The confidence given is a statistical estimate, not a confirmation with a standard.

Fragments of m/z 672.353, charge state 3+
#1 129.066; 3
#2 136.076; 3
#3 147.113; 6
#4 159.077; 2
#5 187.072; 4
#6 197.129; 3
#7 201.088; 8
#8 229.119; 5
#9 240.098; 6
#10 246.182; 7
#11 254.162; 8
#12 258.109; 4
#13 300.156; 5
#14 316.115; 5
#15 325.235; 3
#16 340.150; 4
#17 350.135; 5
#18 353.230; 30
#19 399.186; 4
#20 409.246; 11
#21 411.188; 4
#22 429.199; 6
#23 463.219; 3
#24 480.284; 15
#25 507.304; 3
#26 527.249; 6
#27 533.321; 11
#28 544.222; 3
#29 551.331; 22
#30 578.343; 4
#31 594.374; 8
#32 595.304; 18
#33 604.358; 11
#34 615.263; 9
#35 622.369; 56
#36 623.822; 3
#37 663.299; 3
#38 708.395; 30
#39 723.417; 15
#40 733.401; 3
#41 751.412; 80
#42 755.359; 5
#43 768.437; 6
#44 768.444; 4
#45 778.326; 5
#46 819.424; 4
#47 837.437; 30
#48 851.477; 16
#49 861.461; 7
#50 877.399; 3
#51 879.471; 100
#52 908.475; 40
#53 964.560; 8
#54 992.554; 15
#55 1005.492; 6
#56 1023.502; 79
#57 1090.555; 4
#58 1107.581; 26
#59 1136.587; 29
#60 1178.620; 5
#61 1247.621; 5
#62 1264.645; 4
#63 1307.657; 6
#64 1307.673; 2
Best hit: RPVPTAEQLDAELDAYVK
Certainty: firm
PTMs: none | Explained intensity: 93% | Source protein: THO complex subunit 4 isoform X1 (LOC113499040, A0A7E5W3G4) | Protein positions: 252-269 | Taxon: Trichoplusia ni | Order not fixed by the main ion series: R1-P2, P4-T5
Marked peaks:
879.471 b8
751.412 b7
1023.502 y9
622.369 b6
908.475 y8
837.437 y7
708.395 y6
353.230 b3
1136.587 y10
1107.581 b10
551.331 b5
595.304 y5
851.477 a8
723.417 a7
992.554 b9
480.284 y4
604.358 b6-H2O
409.246 y3
533.321 b5-H2O
201.088 AE internal
254.162 b2
594.374 a6
964.560 a9
246.182 y2
861.461 b8-H2O
240.098 EQ-H2O internal
147.113 y1
1307.657 b12
527.249 PTAEQ internal
429.199 LDAE internal
1005.492 y9-H2O
316.115 DAE internal
229.119 LD internal
1247.621 y11-NH3
300.156 LDA internal
1178.620 b11
350.135 DAY internal
258.109 EQ internal
399.186 PTAE internal
1090.555 b10-NH3
819.424 y7-H2O
1264.645 y11
187.072 DA internal
623.822 y11-H2O²⁺
197.129 PV internal
325.235 a3
463.219 LDAY internal
733.401 b7-H2O
136.076 Y immonium
159.077 DA-CO internal

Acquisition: The study covers Spodoptera frugiperda and Trichoplusia ni. Experimental condition: strain: High Five; material: cells; extract: tryptic peptides, high pH reversed-phase prefractionated; method: MaxQuant Andromeda peak list, HCD FTMS. Digestion: trypsin. The peak lists were processed by MaxQuant, which moves fragments of known charge to their 1+ m/z.